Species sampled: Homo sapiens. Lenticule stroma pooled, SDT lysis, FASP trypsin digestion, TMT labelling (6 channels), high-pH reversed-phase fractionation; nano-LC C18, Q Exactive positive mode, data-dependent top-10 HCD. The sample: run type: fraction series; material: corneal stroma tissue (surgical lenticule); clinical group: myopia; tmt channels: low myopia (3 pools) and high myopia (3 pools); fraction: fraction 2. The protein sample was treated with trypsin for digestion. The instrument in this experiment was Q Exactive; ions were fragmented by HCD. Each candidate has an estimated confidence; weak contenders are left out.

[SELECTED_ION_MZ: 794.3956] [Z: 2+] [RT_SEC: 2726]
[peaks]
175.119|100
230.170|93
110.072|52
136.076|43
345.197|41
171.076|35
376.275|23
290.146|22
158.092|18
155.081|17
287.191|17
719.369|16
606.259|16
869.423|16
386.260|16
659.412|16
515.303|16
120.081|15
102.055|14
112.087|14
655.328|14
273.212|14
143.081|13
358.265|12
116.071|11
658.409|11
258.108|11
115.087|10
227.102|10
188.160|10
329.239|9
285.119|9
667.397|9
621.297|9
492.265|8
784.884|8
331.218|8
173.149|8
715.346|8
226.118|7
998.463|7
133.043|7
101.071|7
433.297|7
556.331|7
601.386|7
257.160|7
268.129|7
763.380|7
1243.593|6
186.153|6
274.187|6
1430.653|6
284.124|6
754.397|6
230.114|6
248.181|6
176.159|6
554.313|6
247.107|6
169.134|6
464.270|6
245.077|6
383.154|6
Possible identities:
* (tmt)-DFYVDENTTVR | confident
Elemental formula: C67[13C]4H107N16[15N]O24; Calculated monoisotopic mass: 1586.7779 Da; Error: -0.8 ppm; Intensity explained: 45%; Bond coverage: 8 of 10; Protein match: Kallistatin (SERPINA4, P29622); Organism: Homo sapiens; Neutral mass: 1586.777 Da; Order not shown by the fragments: N7-T9
Fragment ions: 175.119 is y1, 230.170 is intact tag, 136.076 is imm Y, 345.197 is b1, 158.092 is y1-NH3, 719.369 is y6, 869.423 is b5, 120.081 is imm F, 102.055 is imm E, 112.087 is imm R-NH3, 655.328 is b3, 492.265 is b2, 998.463 is b6, 257.160 is y2-NH3, 1243.593 is y10, 274.187 is y2, 754.397 is b4, 464.270 is a2